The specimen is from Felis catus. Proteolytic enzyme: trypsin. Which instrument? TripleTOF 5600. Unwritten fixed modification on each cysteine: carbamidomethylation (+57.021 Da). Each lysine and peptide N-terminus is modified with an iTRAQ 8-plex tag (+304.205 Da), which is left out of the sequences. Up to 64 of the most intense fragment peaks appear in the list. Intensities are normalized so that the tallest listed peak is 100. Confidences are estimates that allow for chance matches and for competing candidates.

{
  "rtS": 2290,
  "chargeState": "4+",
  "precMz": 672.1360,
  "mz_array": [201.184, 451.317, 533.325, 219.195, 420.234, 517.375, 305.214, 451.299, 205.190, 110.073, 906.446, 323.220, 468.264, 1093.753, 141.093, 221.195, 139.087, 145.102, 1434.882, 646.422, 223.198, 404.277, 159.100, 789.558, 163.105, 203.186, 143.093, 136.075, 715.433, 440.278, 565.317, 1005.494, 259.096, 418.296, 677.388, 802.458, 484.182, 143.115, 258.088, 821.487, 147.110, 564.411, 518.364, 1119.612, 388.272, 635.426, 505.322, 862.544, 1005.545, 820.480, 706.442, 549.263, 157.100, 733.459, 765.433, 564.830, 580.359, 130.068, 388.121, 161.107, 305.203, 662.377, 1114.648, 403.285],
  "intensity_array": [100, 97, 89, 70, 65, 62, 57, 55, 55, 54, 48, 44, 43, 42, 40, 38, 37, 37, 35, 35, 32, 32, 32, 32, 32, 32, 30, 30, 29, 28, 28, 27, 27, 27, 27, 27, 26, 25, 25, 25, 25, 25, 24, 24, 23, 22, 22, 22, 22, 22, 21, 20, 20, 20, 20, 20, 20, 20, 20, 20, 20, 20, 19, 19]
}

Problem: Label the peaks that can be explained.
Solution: 305.214 whole tag | 404.277 b1 | 451.317 y1 | 517.375 b2 | 564.411 y2 | 677.388 b3 | 1005.545 b7 | 1093.753 y4 | 1434.882 y7

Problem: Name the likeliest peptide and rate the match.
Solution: VLCGGDVFVPEDPKLK
P(correct): 99%

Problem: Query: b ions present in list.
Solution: b1, b2, b3 and b7.